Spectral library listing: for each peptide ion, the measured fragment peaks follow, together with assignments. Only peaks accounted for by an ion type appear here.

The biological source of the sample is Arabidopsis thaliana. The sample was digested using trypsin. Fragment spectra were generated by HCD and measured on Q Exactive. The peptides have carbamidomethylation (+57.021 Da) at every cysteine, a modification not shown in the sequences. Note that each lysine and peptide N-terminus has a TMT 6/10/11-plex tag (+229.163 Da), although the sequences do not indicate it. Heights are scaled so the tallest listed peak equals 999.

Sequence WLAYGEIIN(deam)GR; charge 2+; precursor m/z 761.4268
<pre>
112.089 32 (R-17 immonium)
136.078 32 (Y immonium)
158.095 69 (y1-17)
175.122 127 (y1)
187.074 12 (int GE)
215.117 66 (y2-17)
230.174 429 (cleaved tag)
232.144 999 (y2)
300.160 22 (int GEI)
329.162 27 (y3-18)
330.145 79 (y3-17)
347.173 250 (y3)
350.141 22 (int YGE)
388.261 93 (a1)
416.256 234 (b1)
421.182 13 (int AYGE)
443.231 19 (y4-17)
460.259 22 (y4)
501.348 34 (a2)
529.342 171 (b2)
572.386 16 (a3)
573.342 44 (y5)
600.380 192 (b3)
759.410 30 (y7)
802.464 46 (b5-18)
820.470 77 (b5)
921.516 55 (a6)
949.514 244 (b6)
993.517 61 (y9)
1034.602 22 (a7)
1035.620 12 (a7 13C)
1062.601 88 (b7)
1106.603 76 (y10)
1175.686 24 (b8)
1290.715 62 (b9)
</pre>
Chance of being right: 99%